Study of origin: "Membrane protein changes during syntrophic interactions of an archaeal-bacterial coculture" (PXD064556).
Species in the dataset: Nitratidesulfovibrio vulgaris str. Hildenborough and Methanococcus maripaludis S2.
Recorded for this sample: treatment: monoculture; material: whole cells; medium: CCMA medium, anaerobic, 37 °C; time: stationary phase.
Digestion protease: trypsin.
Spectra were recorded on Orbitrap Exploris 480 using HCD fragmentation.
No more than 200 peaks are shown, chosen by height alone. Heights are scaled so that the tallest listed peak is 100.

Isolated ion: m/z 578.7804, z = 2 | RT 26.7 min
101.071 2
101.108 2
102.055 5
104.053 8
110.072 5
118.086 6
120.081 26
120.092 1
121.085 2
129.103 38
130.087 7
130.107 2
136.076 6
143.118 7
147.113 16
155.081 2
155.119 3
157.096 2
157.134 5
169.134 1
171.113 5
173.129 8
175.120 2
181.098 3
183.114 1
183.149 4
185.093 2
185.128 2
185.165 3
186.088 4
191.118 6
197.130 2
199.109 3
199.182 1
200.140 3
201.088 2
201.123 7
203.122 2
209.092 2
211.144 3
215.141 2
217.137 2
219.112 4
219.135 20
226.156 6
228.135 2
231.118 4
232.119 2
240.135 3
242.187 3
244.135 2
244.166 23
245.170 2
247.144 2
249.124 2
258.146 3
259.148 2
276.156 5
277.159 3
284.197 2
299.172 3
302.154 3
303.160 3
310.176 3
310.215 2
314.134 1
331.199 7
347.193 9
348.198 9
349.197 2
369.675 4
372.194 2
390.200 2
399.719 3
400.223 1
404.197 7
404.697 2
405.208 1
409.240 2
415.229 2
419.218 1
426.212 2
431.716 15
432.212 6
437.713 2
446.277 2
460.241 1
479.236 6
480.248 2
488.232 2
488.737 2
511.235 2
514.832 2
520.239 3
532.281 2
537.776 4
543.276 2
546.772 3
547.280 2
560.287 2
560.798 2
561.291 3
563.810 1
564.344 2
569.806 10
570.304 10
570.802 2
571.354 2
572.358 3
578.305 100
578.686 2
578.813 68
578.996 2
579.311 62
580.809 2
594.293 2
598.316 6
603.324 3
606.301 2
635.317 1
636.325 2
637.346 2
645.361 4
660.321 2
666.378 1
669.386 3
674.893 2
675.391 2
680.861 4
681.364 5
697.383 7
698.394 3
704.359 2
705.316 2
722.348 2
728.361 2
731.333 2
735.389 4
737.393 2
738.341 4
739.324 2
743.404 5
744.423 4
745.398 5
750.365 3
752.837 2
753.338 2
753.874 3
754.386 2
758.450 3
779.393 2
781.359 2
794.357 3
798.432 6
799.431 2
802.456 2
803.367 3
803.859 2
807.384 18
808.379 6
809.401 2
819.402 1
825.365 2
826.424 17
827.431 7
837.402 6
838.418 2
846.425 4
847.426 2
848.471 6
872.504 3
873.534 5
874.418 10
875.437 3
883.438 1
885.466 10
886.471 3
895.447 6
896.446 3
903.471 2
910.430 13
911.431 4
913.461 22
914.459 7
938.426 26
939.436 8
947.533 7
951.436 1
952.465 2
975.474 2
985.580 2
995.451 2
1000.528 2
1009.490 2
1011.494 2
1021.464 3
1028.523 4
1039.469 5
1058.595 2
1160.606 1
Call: FAIRDM(ox)GMTV, near certain
Mods: oxidation on M6
Chemical formula: C49H81N13O15S2
Error: +4.0 ppm
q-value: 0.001
Taxon: Methanococcus maripaludis
Order not fixed by the main ion series: R4-D5
Peak annotations: 104.053 imm. M, 118.086 y1, 120.081 imm. F, 121.085 imm. F iso1, 191.118 a2, 201.123 y2-H2O, 219.112 b2, 219.135 y2, 404.197 b7^2+, 404.697 b7^2+ iso1, 511.235 b9-H2O^2+, 520.239 b9^2+, 603.324 b5, 750.365 b6, 779.393 a7, 807.384 b7, 825.365 y7, 910.430 a8, 911.431 a8 iso1, 938.426 b8, 939.436 b8 iso1, 975.474 b9-CH4SO, 1009.490 y9, 1021.464 b9-H2O, 1039.469 b9